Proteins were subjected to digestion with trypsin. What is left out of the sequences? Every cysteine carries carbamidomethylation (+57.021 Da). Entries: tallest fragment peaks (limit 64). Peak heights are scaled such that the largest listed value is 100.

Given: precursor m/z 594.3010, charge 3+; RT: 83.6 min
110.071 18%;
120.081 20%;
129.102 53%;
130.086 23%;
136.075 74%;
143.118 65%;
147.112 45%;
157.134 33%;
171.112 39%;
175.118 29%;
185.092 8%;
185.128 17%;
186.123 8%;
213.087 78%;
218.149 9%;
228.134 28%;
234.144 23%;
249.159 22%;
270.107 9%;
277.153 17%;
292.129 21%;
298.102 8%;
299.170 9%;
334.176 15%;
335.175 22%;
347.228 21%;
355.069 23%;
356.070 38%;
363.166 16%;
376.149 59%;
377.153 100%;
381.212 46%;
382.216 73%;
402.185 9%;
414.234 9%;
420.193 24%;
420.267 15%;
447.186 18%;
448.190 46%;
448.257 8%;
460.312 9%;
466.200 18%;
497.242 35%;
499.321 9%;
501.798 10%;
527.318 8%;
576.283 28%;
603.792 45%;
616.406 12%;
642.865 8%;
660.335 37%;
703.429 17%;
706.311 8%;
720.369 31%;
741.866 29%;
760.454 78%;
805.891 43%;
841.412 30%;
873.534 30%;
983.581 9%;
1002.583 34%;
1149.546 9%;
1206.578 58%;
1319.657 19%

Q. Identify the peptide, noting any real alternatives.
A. VAGAYLGGDEKAEMLTR, probability 99%

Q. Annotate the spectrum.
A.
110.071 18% [none];
120.081 20% [none];
129.102 53% [none];
130.086 23% [none];
136.075 74% [immonium Y];
143.118 65% [a2];
147.112 45% [none];
157.134 33% [none];
171.112 39% [b2];
175.118 29% [y1];
185.092 8% [none];
185.128 17% [none];
186.123 8% [y3-H2O 2+];
213.087 78% [none];
218.149 9% [none];
228.134 28% [b3];
234.144 23% [none];
249.159 22% [none];
270.107 9% [none];
277.153 17% [none];
292.129 21% [GAY internal];
298.102 8% [none];
299.170 9% [b4];
334.176 15% [YLG internal];
335.175 22% [none];
347.228 21% [none];
355.069 23% [none];
356.070 38% [none];
363.166 16% [AGAY internal];
376.149 59% [none];
377.153 100% [none];
381.212 46% [none];
382.216 73% [none];
402.185 9% [none];
414.234 9% [none];
420.193 24% [none];
420.267 15% [none];
447.186 18% [none];
448.190 46% [none];
448.257 8% [none];
460.312 9% [none];
466.200 18% [none];
497.242 35% [none];
499.321 9% [none];
501.798 10% [none];
527.318 8% [none];
576.283 28% [none];
603.792 45% [y11 2+];
616.406 12% [none];
642.865 8% [none];
660.335 37% [y12 2+];
703.429 17% [none];
706.311 8% [none];
720.369 31% [y6];
741.866 29% [y13 2+];
760.454 78% [none];
805.891 43% [y15 2+];
841.412 30% [y16 2+];
873.534 30% [none];
983.581 9% [none];
1002.583 34% [none];
1149.546 9% [y10];
1206.578 58% [y11];
1319.657 19% [y12]

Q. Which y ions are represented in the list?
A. y1, y6, y10, y11, y12, y13, y15 and y16.

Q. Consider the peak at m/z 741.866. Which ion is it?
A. The ion y13 2+ accounts for m/z 741.866: the last 13 residues (YLGGDEKAEMLTR), charge 2+.

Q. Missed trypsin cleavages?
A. 1, on the C-terminal side of K11.

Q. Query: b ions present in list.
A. b2, b3 and b4.